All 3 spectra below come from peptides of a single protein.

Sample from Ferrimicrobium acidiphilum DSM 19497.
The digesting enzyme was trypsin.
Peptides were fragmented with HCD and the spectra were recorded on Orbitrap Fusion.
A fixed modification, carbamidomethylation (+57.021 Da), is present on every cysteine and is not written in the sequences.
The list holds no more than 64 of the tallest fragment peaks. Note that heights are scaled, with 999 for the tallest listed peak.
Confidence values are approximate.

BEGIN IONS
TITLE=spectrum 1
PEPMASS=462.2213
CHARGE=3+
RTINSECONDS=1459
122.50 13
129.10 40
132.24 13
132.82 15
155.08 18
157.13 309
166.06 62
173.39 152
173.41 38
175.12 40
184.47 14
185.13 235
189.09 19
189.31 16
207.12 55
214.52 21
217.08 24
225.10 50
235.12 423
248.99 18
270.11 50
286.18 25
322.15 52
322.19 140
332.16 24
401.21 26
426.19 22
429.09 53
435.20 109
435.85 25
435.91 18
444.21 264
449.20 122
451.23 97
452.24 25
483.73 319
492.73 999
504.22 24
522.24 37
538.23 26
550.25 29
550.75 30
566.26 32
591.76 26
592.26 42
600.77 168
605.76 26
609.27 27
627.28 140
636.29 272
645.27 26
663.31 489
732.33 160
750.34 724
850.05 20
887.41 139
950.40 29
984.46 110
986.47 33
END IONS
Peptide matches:
1) LATDPHSPN(deam)EFR (99%)
Ions assigned:
- y1 +R, 175.12
- y2 +F, 322.19
- y3 +E, 451.23
- y4 +N(deam), 566.26
- y5 +P, 663.31
- y5^2, 332.16
- y6 +S, 750.34
- y7 +H, 887.41
- y7^2, 444.21
- y8 +P, 984.46
- y8^2, 492.73
- y9^2 +D, 550.25
- y10^2 +T, 600.77
- y11^2 +A, 636.29
- b2 +LA, 185.13
- b3 +T, 286.18
- b4 +D, 401.21
- y6-H2O, 732.33
- y7-H2O^2, 435.20
- y8-H2O^2, 483.73
- y10-H2O^2, 591.76
- y10-NH3^2, 592.26
- y11-H2O^2, 627.28
- a2, 157.13
- internal TD-CO, 189.09
- internal PH-CO, 207.12
- internal TD, 217.08
- internal HS, 225.10
- internal PH, 235.12
- internal PHS, 322.15
- y9^2 M+1, 550.75

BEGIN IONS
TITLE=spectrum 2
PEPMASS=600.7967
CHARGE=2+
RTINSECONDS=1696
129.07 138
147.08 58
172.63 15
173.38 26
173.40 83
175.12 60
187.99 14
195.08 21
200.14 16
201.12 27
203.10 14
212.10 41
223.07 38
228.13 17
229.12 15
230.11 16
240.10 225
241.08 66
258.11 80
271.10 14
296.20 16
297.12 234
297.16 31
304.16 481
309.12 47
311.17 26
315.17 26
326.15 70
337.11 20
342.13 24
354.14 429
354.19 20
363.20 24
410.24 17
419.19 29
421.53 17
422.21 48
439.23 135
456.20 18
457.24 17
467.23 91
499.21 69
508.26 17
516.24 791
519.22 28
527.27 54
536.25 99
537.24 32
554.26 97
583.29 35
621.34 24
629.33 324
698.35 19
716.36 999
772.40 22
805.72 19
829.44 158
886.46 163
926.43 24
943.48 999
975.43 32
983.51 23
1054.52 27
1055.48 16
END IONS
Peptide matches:
1) EQGGLSLPDER (99%)
Ions assigned:
- y1 +R, 175.12
- y2 +E, 304.16
- y3 +D, 419.19
- y4 +P, 516.24
- y5 +L, 629.33
- y5^2, 315.17
- y6 +S, 716.36
- y7 +L, 829.44
- y8 +G, 886.46
- y9 +G, 943.48
- b2 +EQ, 258.11
- y4-NH3, 499.21
- y10-NH3, 1054.52
- y10-H2O^2, 527.27
- b2-H2O, 240.10
- b2-NH3, 241.08
- b3-H2O, 297.12
- b4-H2O, 354.14
- b5-H2O, 467.23
- b6-H2O, 554.26
- a2, 230.11
- internal LS, 201.12
- internal GGL, 228.13
- internal PDE, 342.13

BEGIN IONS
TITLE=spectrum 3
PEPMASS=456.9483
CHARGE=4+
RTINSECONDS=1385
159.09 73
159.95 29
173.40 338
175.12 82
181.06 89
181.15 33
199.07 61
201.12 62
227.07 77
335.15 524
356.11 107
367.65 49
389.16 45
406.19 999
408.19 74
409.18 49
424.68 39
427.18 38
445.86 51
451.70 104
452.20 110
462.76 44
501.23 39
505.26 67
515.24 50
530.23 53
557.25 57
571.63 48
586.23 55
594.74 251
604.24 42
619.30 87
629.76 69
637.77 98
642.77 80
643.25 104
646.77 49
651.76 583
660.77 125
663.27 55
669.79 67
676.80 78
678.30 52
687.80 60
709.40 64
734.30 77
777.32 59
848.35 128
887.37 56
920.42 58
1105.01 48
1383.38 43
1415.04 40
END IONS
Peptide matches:
1) EDEVASHHWDNVACR (99%)
Ions assigned:
- y1 +R, 175.12
- y2 +C, 335.15
- y3 +A, 406.19
- y4 +V, 505.26
- y5 +N, 619.30
- y7 +WD, 920.42
- y11^2, 676.80
- b11^2, 660.77
- y3-NH3, 389.16
- y7-H2O^2, 451.70
- b2-H2O, 227.07
- b3-H2O, 356.11
- b8-H2O, 887.37
- b10-H2O^2, 594.74
- b11-H2O^2, 651.76
- immonium W, 159.09
- y7-H2O^2 M+1, 452.20

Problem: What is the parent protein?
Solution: Neutral endopeptidase (pepO, A0A0D8FS07).

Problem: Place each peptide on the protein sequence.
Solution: EQGGLSLPDER (148-158), EDEVASHHWDNVACR (199-213), LATDPHSPNEFR (610-621).

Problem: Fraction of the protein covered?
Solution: 38 out of 655 residues (6%).